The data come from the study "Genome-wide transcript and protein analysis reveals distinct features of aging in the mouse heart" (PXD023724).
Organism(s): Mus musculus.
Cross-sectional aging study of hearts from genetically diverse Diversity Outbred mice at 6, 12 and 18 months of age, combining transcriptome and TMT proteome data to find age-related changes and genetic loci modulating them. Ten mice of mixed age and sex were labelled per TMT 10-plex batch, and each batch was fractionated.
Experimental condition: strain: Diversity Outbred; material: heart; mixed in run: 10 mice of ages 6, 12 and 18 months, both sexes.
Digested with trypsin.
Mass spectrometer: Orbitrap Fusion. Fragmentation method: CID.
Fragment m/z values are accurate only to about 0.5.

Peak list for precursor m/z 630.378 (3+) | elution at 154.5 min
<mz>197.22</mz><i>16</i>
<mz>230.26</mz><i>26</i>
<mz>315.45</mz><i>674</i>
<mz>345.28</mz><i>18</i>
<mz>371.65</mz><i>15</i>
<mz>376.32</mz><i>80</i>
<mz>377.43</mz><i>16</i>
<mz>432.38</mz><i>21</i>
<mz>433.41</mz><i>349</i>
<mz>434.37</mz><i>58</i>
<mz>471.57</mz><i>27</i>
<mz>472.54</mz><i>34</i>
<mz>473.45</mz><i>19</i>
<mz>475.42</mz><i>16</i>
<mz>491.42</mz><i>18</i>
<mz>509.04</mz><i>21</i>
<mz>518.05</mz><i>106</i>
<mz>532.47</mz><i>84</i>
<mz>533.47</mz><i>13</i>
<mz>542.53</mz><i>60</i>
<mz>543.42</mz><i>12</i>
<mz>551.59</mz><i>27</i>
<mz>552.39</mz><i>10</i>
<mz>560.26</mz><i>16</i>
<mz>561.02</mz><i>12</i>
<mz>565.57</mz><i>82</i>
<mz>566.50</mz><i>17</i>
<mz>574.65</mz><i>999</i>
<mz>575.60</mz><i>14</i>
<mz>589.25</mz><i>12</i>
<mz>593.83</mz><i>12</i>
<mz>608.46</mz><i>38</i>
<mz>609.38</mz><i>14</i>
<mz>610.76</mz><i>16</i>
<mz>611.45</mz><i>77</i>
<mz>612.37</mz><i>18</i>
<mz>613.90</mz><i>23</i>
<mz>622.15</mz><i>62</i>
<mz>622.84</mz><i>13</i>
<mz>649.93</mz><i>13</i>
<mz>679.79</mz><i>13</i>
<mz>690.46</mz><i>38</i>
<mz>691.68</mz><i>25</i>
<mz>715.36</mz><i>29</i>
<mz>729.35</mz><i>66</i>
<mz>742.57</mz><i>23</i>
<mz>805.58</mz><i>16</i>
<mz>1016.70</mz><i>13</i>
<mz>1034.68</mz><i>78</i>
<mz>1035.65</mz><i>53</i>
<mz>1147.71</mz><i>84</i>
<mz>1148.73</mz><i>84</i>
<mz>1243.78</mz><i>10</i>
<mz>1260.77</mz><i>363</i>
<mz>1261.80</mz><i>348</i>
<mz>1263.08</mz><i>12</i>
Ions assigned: 376.32 is y1 +K[TMT6plex]; 433.41 is y2 +G; 532.47 is y3 +V; 742.57 is y5 +LP; 690.46 is b4; 1034.68 is b7 +DNN[Deamidated]; 518.05 is b7^2; 1147.71 is b8 +L; 574.65 is b8^2; 1260.77 is b9 +L; 611.45 is y4-18; 472.54 is b2-18; 509.04 is b7-18^2; 565.57 is b8-18^2; 622.15 is b9-18^2; 315.45 is y4^2 or a1; 377.43 is y1+i; 434.37 is y2+i; 533.47 is y3+i; 612.37 is y4-18+i; 1035.65 is b7+i; 1261.80 is b9+i
Leading candidate: [TMT6plex]-IFTVDNN[Deamidated]LLPVGK[TMT6plex] (50%) or [TMT6plex]-IFTVDN[Deamidated]NLLPVGK[TMT6plex] (45%)
Taxon: Mus musculus
Neutral mass: 1888.112 Da